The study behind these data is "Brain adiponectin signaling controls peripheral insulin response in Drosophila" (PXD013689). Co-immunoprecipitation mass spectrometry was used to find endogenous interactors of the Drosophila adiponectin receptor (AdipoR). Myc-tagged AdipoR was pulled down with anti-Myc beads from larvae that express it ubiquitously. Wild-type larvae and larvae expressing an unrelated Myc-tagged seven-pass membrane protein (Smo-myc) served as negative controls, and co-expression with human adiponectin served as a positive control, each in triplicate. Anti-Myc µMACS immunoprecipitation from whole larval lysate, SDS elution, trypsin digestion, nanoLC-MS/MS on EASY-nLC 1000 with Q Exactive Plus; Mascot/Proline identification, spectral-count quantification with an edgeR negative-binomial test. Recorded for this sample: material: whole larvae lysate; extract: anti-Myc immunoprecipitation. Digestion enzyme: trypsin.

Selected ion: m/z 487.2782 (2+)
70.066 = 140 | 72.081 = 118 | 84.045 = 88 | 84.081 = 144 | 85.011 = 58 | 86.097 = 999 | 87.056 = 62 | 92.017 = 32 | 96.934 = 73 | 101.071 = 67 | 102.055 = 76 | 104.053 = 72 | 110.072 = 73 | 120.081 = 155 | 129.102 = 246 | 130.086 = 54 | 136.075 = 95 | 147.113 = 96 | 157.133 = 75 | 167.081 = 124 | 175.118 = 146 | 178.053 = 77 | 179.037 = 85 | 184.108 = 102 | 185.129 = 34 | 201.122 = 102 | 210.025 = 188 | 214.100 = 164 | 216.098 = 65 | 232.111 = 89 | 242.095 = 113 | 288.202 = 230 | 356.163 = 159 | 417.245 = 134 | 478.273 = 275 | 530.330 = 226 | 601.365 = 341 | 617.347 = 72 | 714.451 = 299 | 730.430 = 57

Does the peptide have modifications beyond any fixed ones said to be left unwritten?
No, there is none to report.

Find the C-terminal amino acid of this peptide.
Arginine [R].

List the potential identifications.
QMLALELR
Match confidence: 99%

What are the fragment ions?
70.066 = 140 unassigned | 72.081 = 118 unassigned | 84.045 = 88 Imm-E-H2O | 84.081 = 144 unassigned | 85.011 = 58 unassigned | 86.097 = 999 Imm-L/I | 87.056 = 62 unassigned | 92.017 = 32 unassigned | 96.934 = 73 unassigned | 101.071 = 67 a1 | 102.055 = 76 Imm-E | 104.053 = 72 Imm-M | 110.072 = 73 unassigned | 120.081 = 155 unassigned | 129.102 = 246 unassigned | 130.086 = 54 unassigned | 136.075 = 95 unassigned | 147.113 = 96 unassigned | 157.133 = 75 LA-CO internal | 167.081 = 124 unassigned | 175.118 = 146 y1 | 178.053 = 77 unassigned | 179.037 = 85 unassigned | 184.108 = 102 unassigned | 185.129 = 34 LA internal | 201.122 = 102 unassigned | 210.025 = 188 unassigned | 214.100 = 164 unassigned | 216.098 = 65 unassigned | 232.111 = 89 a2 | 242.095 = 113 b2-H2O | 288.202 = 230 y2 | 356.163 = 159 b3-NH3 | 417.245 = 134 y3 | 478.273 = 275 parent-H2O²⁺ | 530.330 = 226 y4 | 601.365 = 341 y5 | 617.347 = 72 unassigned | 714.451 = 299 y6 | 730.430 = 57 unassigned

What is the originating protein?
Sarcomere length short, isoform B (sals, Q9VGN4), residues 555 to 562.